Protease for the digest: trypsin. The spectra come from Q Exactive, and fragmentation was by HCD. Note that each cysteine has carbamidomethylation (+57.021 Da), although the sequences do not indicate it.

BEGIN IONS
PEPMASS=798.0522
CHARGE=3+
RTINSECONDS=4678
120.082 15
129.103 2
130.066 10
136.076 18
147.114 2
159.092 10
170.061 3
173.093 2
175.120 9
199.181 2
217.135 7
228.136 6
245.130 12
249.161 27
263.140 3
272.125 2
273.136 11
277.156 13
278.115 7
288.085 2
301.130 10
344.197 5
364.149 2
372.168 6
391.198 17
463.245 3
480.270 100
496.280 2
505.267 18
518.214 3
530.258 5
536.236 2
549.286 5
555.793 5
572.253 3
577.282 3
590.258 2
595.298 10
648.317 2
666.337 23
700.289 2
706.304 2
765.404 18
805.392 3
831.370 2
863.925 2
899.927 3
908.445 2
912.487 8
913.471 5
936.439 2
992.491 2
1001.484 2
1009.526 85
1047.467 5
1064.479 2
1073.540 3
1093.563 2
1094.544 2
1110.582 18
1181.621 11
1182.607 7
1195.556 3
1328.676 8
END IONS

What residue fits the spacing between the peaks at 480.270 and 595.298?
For a gap of 115.028, the match is aspartate (D), with residue mass 115.027.

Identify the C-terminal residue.
Arginine, symbol R.

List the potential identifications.
LYNWAEASEFATPFVADPAHR - very high

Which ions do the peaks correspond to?
120.08: F immonium
136.08: Y immonium
159.09: W immonium
173.09: AT internal
175.12: y1
217.14: PF-CO internal
245.13: PF internal
249.16: a2
272.13: AEA internal
273.14: NW-CO internal
277.16: b2
278.12: YN internal
301.13: NW internal
344.20: PFV internal
364.15: SEF internal
372.17: NWA internal
391.20: b3
463.25: y4-NH3
480.27: y4
505.27: y9^2
549.29: a4
555.79: y10^2
577.28: b4
595.30: y5
648.32: b5
666.34: y6
765.40: y7
831.37: b7-NH3
863.93: y16-H2O^2
899.93: y17-NH3^2
908.45: y17^2
912.49: y8
992.49: y9-NH3
1001.48: y18^2
1009.53: y9
1064.48: b9
1093.56: y10-NH3
1110.58: y10
1181.62: y11
1328.68: y12

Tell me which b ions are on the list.
b2, b3, b4, b5 and b9.

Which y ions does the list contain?
y1, y4, y5, y6, y7, y8, y9, y10, y11, y12, y17 and y18.

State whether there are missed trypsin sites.
Missed cleavages: none.